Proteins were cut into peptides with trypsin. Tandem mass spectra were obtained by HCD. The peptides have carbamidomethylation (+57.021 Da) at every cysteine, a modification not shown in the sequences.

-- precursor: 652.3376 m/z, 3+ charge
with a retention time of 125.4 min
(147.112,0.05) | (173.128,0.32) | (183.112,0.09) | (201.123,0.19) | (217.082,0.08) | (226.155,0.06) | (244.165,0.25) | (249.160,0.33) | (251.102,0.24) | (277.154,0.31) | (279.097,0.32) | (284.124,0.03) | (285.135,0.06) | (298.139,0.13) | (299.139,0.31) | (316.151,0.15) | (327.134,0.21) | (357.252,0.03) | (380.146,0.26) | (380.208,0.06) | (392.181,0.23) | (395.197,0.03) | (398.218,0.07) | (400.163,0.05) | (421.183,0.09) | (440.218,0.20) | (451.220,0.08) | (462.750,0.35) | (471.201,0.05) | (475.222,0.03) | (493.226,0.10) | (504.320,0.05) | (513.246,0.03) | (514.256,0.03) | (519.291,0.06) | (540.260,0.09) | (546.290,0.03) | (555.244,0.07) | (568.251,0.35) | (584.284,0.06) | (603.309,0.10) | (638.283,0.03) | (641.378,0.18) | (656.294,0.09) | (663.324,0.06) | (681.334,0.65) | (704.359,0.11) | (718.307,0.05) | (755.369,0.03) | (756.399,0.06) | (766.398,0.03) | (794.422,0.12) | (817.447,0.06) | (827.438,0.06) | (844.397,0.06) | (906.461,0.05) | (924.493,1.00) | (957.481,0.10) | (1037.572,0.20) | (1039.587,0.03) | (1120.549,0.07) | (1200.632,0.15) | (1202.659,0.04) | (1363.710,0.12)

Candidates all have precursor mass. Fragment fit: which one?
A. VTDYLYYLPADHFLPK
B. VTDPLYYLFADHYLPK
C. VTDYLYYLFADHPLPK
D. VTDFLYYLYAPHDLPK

It is A, VTDYLYYLPADHFLPK. Series b and y, matched ions: 16 for A, 5 for B, 12 for C and 5 for D.

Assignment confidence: fairly high
Fragment annotation: 147.112 = y1, 173.128 = a2, 183.112 = b2-18, 201.123 = b2, 226.155 = y2-18, 244.165 = y2, 284.124 = int. PAD, 298.139 = b3-18, 316.151 = b3, 357.252 = y3, 380.146 = int. TDY, 392.181 = int. DYL, 398.218 = int. HFL, 400.163 = int. DHF, 421.183 = int. PADH, 440.218 = int. YLY, 462.750 = y8^2+, 471.201 = int. ADHF, 493.226 = int. TDYL, 504.320 = y4, 513.246 = int. DHFL, 519.291 = y9^2+, 555.244 = int. DYLY, 568.251 = int. PADHF, 641.378 = y5, 681.334 = int. PADHFL, 755.369 = b6, 756.399 = y6, 827.438 = y7, 924.493 = y8, 1037.572 = y9, 1200.632 = y10, 1363.710 = y11